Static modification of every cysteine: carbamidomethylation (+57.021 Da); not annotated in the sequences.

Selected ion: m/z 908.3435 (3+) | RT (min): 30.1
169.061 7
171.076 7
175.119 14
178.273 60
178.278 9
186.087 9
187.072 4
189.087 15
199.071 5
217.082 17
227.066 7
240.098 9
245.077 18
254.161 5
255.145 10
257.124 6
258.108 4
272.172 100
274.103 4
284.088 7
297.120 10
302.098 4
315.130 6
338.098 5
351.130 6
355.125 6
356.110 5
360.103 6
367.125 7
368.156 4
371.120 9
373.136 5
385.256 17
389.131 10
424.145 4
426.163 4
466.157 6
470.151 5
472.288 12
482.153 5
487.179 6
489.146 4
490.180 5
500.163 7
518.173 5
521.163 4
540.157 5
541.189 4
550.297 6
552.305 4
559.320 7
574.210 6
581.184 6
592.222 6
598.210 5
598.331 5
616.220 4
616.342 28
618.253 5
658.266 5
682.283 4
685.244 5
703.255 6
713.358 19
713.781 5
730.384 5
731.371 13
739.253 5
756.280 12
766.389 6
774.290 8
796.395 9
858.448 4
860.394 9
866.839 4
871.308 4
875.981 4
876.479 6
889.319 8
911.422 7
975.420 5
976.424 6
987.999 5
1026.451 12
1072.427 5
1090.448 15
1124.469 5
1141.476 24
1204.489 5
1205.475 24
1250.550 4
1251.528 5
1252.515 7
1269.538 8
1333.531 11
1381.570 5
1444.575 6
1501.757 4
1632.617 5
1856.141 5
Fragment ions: {"169.061": "internal EG-H2O", "175.119": "y1", "186.087": "internal GQ", "187.072": "internal EG", "189.087": "a2", "199.071": "b2-H2O", "217.082": "b2", "227.066": "internal DE-H2O", "240.098": "internal EQ-H2O", "245.077": "internal DE", "254.161": "y2-H2O", "255.145": "y2-NH3", "257.124": "internal QQ", "258.108": "internal EQ", "272.172": "y2", "274.103": "b3", "284.088": "internal EGD-H2O", "297.120": "internal EGQ-H2O", "302.098": "internal EGD", "315.130": "internal EGQ", "355.125": "internal DEQ-H2O", "360.103": "internal DED", "371.120": "b4-H2O", "373.136": "internal DEQ", "385.256": "y3", "389.131": "b4", "472.288": "y4", "487.179": "internal QQDD", "489.146": "internal DEDE", "490.180": "a5", "500.163": "b5-H2O", "518.173": "b5", "559.320": "y5", "598.331": "y6-H2O", "616.342": "y6", "658.266": "y12-H2O^2", "685.244": "b7-H2O", "703.255": "b7", "713.358": "y7", "756.280": "b8-H2O", "774.290": "b8", "796.395": "y8-CH4SO", "860.394": "y8", "871.308": "b9-H2O", "889.319": "b9", "911.422": "y9-CH4SO", "975.420": "y9", "976.424": "y9 M+1", "1026.451": "y10-CH4SO", "1072.427": "y10-H2O", "1090.448": "y10", "1141.476": "y11-CH4SO", "1205.475": "y11", "1269.538": "y12-CH4SO", "1333.531": "y12", "1444.575": "y13-NH3"}
Candidate: SEGDEGQADEDEQQDDDM(ox)N(-nh3)GSSLPR (75%)
Measured neutral mass: 2722.009 Da

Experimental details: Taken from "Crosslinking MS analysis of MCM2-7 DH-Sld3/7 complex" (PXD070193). organism=Saccharomyces cerevisiae. BS3-crosslinked complex, glycerol gradient purified, acetone precipitated, reduced, alkylated, LysC/trypsin digested, C18 StageTip desalted, Superdex 30 SEC fractionated; nanoLC-MS/MS on Orbitrap Fusion Lumos. Sample conditions: run type: fraction series; material: purified MCM2-7 double hexamer-Sld3/Sld7 protein complex; treatment: BS3 crosslinking; dose: 5 mM BS3; extract: tryptic peptides, size exclusion enriched crosslinked peptides; fraction: SEC fraction 9. Digestion was done with trypsin. Instrument for these spectra: Orbitrap Fusion Lumos.